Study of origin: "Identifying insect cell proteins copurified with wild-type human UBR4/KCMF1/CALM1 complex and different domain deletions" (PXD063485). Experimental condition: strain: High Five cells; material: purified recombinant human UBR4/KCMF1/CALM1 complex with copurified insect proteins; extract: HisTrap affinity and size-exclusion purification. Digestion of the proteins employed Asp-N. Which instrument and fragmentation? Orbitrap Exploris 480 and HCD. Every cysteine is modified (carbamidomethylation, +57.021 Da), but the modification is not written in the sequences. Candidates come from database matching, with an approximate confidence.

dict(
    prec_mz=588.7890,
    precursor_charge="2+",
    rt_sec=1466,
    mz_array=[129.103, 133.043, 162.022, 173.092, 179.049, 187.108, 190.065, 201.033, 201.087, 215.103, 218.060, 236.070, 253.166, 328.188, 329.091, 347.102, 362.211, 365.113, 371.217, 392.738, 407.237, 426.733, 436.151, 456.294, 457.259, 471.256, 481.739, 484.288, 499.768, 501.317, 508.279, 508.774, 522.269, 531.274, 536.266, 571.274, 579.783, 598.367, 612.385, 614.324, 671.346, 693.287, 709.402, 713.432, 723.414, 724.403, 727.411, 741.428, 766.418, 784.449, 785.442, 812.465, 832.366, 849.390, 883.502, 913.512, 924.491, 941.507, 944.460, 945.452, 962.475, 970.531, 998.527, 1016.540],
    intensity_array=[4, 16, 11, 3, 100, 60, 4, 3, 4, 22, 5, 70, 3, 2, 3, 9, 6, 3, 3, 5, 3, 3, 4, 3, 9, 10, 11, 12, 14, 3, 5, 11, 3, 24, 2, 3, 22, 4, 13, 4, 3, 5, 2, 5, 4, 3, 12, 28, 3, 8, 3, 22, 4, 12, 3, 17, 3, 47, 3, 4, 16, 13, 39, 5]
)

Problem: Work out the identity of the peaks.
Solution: 133.043: immonium C(cam); 173.092: int EA-28; 179.049: y1; 187.108: a2; 201.087: int EA; 215.103: b2; 218.060: y2-18; 236.070: y2; 328.188: b3; 347.102: y3-18; 362.211: b6-18^2; 365.113: y3; 371.217: b6^2; 436.151: y4; 456.294: a4; 471.256: b8^2; 481.739: y8^2; 484.288: b4; 499.768: b9^2; 522.269: y9-18^2; 531.274: y9^2; 579.783: p-18^2; 612.385: b5; 693.287: y6; 713.432: a6; 723.414: b6-18; 724.403: b6-17; 741.428: b6; 812.465: b7; 832.366: y7-17; 849.390: y7; 913.512: a8; 941.507: b8; 944.460: y8-18; 945.452: y8-17; 962.475: y8; 970.531: a9; 998.527: b9

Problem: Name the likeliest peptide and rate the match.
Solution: DVIRKEAEGC
Posterior probability: 99%